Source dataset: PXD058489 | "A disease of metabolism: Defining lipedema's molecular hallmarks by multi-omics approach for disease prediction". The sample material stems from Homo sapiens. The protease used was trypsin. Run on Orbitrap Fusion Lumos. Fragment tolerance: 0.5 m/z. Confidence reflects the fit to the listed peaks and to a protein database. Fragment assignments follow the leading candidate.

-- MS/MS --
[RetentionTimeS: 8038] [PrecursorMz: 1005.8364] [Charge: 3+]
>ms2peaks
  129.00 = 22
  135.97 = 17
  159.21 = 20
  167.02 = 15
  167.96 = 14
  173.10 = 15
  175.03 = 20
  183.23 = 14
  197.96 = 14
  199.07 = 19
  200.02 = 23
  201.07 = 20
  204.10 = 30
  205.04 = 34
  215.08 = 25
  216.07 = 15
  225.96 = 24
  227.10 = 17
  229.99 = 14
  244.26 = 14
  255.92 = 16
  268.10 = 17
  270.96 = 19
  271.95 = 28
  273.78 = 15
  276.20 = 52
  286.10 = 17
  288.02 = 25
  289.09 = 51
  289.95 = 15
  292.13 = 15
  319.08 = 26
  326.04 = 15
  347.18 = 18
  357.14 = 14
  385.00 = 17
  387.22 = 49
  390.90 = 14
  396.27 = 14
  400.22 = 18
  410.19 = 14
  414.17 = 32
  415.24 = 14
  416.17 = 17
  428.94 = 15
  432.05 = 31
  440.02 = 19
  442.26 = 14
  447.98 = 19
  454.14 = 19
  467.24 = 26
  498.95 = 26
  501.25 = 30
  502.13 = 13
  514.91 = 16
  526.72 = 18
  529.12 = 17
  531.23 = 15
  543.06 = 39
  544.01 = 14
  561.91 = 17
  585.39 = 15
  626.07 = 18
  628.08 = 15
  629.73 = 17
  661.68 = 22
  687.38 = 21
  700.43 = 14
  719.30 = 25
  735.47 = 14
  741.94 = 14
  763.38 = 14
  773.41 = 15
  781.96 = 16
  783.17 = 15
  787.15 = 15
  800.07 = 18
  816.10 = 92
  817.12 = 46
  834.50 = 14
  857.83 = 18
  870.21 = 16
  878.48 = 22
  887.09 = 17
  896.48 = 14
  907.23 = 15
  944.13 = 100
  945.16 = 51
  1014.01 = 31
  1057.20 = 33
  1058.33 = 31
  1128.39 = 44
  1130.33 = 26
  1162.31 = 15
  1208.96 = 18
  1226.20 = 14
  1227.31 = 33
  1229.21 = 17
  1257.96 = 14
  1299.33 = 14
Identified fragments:
175.03: y1
205.04: b2
270.96: y2-H2O
276.20: b3
289.09: y2
543.06: b6-H2O
544.01: b6-H2O M+1
719.30: y6
773.41: b8
816.10: y7
817.12: y7 M+1
870.21: y8-NH3
887.09: y8
944.13: y9
945.16: y9 M+1
1057.20: y10
1128.39: y11
1227.31: y12
Peptide call: FGAALTVLGDVN[+0.9840]GDKLTDVAIGAPGEEDNR (favoured)
Measured neutral mass: 3014.487 Da